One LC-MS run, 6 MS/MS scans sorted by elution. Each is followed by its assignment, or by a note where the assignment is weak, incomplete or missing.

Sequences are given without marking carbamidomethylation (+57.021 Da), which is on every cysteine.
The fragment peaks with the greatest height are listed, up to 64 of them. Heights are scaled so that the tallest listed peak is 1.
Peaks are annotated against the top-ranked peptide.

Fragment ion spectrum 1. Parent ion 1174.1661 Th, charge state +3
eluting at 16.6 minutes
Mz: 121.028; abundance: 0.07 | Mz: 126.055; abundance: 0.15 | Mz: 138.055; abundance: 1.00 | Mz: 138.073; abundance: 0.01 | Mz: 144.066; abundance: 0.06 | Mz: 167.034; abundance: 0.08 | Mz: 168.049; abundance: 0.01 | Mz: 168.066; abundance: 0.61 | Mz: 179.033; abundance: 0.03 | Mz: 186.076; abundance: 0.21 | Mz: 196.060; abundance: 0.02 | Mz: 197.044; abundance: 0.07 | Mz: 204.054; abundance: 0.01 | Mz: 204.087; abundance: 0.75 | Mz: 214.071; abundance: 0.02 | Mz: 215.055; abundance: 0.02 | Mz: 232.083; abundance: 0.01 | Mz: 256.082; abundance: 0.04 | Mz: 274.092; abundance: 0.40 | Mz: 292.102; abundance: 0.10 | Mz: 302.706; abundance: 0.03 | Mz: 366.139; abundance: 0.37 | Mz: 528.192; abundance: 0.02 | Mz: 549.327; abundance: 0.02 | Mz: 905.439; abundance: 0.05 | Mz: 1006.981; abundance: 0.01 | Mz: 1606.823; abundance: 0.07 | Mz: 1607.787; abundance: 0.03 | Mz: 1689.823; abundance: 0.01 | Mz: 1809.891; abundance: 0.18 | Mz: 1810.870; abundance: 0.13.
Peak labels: none
Hits: no peptide assigned

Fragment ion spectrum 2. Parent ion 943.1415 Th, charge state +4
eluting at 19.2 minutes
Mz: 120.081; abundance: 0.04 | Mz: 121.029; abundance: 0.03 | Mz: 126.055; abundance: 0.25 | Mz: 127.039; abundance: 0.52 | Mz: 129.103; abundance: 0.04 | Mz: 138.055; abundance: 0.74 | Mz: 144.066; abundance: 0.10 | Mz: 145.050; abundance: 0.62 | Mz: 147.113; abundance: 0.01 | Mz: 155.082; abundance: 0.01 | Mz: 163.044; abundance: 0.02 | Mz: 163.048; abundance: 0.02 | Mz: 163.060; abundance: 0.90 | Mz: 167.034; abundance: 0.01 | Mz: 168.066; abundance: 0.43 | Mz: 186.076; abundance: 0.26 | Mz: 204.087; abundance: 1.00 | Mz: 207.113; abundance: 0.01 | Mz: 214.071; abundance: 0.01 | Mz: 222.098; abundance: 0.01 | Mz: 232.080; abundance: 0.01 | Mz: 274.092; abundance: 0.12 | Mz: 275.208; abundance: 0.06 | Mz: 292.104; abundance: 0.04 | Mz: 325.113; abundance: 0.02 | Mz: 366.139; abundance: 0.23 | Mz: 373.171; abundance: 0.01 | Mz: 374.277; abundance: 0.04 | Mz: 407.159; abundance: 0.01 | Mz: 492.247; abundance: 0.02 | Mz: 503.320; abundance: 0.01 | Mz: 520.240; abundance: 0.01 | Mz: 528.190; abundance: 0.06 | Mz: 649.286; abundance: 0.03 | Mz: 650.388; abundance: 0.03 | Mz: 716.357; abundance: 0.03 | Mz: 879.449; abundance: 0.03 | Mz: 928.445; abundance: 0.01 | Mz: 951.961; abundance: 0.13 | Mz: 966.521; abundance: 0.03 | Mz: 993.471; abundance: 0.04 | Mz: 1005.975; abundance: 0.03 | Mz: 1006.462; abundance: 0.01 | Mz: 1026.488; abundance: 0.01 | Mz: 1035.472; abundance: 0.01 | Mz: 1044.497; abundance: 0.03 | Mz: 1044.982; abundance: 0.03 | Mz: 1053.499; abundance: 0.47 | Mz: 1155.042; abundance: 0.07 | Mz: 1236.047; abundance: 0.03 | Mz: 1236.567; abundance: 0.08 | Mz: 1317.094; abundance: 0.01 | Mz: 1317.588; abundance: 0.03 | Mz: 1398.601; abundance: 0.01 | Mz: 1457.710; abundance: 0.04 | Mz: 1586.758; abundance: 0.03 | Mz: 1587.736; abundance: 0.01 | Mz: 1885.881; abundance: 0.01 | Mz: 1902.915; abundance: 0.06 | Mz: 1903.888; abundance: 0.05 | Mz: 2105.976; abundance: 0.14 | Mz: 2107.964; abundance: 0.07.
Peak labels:
imm F	120.08
y1-H2O	129.10
ox HexNAc fragment	138.06
ox HexNAc fragment	144.07
y1	147.11
ox HexNAc-2H2O	168.07
ox HexNAc-H2O	186.08
ox HexNAc	204.09
a2	207.11
y2	275.21
ox HexHexNAc	366.14
int. SDGL	373.17
y3	374.28
b4	407.16
a5	492.25
y4	503.32
b5	520.24
ox Hex2HexNAc	528.19
b6	649.29
y5	650.39
Y0²⁺	951.96
y8	966.52
Y1²⁺	1053.50
Y2²⁺	1155.04
Y4²⁺	1317.09
Y4²⁺ 13C	1317.59
Y0	1902.92
Y1	2105.98
Hits:
#1 FSDGLESNSSTQFEVKK plus an N-glycan near 1865 Da; its composition is open, taking the precursor as the M+2 isotope peak | very likely

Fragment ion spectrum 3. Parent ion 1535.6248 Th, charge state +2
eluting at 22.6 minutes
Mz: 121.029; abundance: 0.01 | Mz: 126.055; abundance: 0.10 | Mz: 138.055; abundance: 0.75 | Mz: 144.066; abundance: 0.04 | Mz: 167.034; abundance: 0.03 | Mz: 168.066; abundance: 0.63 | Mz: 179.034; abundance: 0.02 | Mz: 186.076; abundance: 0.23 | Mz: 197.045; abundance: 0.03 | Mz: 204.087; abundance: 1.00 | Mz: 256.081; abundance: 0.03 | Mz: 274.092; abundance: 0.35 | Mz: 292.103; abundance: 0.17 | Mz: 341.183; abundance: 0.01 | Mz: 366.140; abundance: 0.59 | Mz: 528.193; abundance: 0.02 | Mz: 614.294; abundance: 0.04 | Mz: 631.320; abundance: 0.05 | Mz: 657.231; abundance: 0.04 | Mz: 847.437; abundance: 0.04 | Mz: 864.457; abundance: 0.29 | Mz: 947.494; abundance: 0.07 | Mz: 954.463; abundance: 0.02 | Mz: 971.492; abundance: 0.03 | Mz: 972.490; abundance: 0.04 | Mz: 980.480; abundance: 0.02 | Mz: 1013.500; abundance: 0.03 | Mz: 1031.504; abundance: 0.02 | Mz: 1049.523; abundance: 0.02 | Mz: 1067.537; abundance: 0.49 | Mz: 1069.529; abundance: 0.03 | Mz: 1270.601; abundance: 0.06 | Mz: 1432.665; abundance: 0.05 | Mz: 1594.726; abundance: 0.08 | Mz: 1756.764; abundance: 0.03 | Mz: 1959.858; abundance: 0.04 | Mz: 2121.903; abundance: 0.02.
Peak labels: none
Hits: unassigned

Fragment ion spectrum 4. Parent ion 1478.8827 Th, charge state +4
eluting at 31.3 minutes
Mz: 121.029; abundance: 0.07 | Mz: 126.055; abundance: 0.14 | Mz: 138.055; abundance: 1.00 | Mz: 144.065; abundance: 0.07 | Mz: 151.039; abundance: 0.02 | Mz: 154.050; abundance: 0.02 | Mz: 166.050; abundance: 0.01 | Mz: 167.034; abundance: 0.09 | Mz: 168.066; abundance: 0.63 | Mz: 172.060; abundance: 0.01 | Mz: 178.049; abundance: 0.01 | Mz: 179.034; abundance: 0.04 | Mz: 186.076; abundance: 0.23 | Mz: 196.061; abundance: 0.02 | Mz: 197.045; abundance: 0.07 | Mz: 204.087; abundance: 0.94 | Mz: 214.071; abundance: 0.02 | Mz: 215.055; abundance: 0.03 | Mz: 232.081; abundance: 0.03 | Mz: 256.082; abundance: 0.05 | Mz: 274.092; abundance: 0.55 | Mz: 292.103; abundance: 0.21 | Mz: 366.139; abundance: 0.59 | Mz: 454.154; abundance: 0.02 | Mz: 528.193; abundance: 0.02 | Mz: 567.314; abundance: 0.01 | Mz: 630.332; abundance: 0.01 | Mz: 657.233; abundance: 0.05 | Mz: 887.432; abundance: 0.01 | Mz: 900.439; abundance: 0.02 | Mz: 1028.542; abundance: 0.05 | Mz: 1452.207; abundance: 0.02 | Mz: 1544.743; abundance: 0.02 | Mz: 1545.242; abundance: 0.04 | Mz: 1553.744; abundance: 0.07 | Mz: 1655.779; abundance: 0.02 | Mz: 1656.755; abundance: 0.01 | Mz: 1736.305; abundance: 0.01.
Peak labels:
ox HexNAc fragment	138.06
ox HexNAc fragment	144.07
ox HexNAc-2H2O	168.07
ox HexNAc-H2O	186.08
ox HexNAc	204.09
ox NeuAc-H2O	274.09
ox NeuAc	292.10
ox HexHexNAc	366.14
ox Hex2HexNAc	528.19
y5	567.31
b5	630.33
ox HexHexNAcNeuAc	657.23
b7	887.43
y8	900.44
y9	1028.54
Y0²⁺	1452.21
Y1²⁺	1553.74
Y3²⁺	1736.31
Hits:
#1 ELHHLQEQNVSNAFLDKGEFYIGSK plus an N-glycan near 3009 Da; its composition is open | very likely

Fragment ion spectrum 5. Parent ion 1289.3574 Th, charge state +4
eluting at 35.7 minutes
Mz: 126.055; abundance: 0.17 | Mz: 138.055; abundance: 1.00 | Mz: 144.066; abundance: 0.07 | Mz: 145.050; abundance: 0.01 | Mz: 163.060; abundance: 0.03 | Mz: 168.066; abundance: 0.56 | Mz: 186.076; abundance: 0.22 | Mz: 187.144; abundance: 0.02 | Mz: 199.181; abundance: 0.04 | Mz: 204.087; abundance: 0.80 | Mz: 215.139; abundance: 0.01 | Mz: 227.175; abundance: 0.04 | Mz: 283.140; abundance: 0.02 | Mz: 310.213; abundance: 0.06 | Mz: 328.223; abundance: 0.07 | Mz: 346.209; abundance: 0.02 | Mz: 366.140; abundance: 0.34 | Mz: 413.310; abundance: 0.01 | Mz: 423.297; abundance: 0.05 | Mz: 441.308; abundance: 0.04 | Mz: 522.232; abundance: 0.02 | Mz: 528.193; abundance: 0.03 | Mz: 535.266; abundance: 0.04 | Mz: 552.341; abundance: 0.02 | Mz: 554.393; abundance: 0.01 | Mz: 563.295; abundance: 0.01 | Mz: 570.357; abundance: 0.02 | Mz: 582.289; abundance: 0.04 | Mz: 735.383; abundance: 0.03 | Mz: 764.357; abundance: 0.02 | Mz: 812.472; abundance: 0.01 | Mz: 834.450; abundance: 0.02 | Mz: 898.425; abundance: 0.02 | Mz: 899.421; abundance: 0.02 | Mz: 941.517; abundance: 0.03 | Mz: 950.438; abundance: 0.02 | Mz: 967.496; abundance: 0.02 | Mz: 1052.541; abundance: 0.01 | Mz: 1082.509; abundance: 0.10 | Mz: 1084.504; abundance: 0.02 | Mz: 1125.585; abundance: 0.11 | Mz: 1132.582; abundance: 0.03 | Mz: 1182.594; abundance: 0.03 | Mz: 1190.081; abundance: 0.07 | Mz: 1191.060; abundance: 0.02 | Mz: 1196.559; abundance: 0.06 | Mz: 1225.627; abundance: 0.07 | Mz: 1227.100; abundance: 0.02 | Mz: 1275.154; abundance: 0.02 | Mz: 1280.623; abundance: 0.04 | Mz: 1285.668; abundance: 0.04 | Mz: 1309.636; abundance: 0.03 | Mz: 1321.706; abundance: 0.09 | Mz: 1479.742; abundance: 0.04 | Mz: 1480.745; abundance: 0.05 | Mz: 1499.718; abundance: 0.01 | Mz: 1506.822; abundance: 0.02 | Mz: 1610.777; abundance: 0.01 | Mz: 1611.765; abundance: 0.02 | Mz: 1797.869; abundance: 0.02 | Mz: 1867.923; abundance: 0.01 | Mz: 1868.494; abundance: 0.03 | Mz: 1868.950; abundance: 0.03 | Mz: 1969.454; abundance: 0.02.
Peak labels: none
Hits: unknown

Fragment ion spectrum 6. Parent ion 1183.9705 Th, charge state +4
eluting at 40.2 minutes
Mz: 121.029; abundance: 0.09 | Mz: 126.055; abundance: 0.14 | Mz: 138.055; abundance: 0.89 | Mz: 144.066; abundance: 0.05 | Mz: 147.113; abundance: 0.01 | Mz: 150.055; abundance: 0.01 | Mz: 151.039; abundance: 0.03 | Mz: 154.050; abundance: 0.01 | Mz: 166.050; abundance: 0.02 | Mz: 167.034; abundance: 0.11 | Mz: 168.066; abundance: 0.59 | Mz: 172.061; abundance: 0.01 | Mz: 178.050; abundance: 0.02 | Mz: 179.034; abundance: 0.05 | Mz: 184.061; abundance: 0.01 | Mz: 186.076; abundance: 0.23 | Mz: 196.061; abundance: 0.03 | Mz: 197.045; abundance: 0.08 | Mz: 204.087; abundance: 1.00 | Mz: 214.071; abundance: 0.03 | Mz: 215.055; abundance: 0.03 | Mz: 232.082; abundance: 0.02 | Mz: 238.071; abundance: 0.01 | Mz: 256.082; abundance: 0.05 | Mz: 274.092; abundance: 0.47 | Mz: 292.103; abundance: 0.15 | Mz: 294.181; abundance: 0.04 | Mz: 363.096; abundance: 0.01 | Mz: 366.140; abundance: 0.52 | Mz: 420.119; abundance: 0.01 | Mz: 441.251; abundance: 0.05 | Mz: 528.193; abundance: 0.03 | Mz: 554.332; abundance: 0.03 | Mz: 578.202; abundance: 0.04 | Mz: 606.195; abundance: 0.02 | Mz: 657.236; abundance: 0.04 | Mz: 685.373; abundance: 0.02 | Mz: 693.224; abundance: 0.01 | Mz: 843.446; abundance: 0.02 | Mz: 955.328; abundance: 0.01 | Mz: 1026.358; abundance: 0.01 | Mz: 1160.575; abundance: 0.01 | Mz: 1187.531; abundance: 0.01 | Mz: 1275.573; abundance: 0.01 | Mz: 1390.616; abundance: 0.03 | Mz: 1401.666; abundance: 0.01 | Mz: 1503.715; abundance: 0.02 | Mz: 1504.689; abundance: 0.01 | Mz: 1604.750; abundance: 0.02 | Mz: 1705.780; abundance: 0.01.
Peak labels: none
Hits: no reliable match

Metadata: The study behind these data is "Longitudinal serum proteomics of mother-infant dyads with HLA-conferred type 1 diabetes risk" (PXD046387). This sample is of Homo sapiens origin. Sample details: material: serum; clinical group: HLA-conferred type 1 diabetes risk. Digest: trypsin. Precursors were fragmented using HCD; instrument: Q Exactive HF.